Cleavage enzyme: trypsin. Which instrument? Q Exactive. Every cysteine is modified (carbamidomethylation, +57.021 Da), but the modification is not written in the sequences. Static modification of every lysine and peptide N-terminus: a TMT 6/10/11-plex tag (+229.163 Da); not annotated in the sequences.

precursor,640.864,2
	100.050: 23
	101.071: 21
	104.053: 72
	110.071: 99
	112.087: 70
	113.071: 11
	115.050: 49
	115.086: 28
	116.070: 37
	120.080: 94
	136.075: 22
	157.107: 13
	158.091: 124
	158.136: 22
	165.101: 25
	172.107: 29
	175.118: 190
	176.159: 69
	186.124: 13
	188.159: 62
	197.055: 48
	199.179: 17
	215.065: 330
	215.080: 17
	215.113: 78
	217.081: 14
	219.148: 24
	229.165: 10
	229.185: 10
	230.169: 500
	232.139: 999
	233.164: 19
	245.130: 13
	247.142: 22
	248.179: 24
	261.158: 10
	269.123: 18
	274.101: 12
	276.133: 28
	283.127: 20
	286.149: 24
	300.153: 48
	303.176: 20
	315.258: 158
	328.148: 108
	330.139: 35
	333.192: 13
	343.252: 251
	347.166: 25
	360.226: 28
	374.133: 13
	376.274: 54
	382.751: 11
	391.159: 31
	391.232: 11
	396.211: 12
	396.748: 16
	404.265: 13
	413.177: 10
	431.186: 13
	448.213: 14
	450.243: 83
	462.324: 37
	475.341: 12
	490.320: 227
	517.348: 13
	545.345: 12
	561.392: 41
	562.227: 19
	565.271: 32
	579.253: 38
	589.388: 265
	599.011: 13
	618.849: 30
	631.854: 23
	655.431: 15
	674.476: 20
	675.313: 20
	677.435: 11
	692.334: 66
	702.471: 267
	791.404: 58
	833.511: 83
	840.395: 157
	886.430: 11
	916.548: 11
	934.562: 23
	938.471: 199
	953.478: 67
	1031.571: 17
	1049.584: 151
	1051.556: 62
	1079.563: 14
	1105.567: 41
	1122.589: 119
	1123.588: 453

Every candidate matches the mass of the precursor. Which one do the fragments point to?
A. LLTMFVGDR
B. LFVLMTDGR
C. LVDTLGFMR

B: LFVLMTDGR.

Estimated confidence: confident, 99%
Fragment annotation: 104.053 is Imm-M, 112.087 is Imm-R-NH3, 120.080 is Imm-F, 157.107 is y1-H2O, 158.091 is y1-NH3, 175.118 is y1, 215.113 is y2-NH3, 217.081 is int TD, 219.148 is int FV-CO, 230.169 is whole tag, 232.139 is y2, 245.130 is int LM, 247.142 is int FV, 274.101 is int TDG, 315.258 is a1, 330.139 is y3-NH3, 343.252 is b1, 347.166 is y3, 360.226 is int FVL, 431.186 is y4-NH3, 448.213 is y4, 462.324 is a2, 490.320 is b2, 561.392 is a3, 562.227 is y5-NH3, 579.253 is y5, 589.388 is b3, 631.854 is precursor-H2O 2+, 674.476 is a4, 675.313 is y6-NH3, 692.334 is y6, 702.471 is b4, 791.404 is y7, 833.511 is b5, 916.548 is b6-H2O, 934.562 is b6, 938.471 is y8, 1031.571 is b7-H2O, 1049.584 is b7